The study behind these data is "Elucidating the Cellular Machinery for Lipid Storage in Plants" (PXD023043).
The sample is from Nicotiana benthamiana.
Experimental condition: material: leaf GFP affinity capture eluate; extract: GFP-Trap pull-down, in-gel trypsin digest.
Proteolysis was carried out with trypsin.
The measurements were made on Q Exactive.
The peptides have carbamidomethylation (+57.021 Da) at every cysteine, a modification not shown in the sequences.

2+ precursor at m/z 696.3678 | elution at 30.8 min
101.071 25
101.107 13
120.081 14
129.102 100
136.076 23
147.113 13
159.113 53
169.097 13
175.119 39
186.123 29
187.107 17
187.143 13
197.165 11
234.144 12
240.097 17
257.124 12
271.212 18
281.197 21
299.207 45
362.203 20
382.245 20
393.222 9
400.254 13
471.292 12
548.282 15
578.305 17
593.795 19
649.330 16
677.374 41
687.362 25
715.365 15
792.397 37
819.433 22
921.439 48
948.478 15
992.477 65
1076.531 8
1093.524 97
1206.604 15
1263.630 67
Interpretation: KGITAEDVNAAFR 99%
PTMs: none
Molecular formula: C60H98N18O20
Theoretical neutral mass: 1390.7205 Da
Precursor mass error: +0.4 ppm
Ion assignments: y(1) +R at 175.12; y(3) +AF at 393.22; y(5) +NA at 578.31; y(6) +V at 677.37; y(7) +D at 792.40; y(8) +E at 921.44; y(9) +A at 992.48; y(10) +T at 1093.52; y(11) +I at 1206.60; y(12) +G at 1263.63; b(2) +KG at 186.12; b(3) +I at 299.21; b(4) +T at 400.25; b(5) +A at 471.29; b(7) +ED at 715.37; b(2)-NH3 at 169.10; b(3)-H2O at 281.20; b(4)-H2O at 382.25; a(1) at 101.11; a(3) at 271.21; precursor-H2O++ at 687.36; internal NAA at 257.12; imm. F at 120.08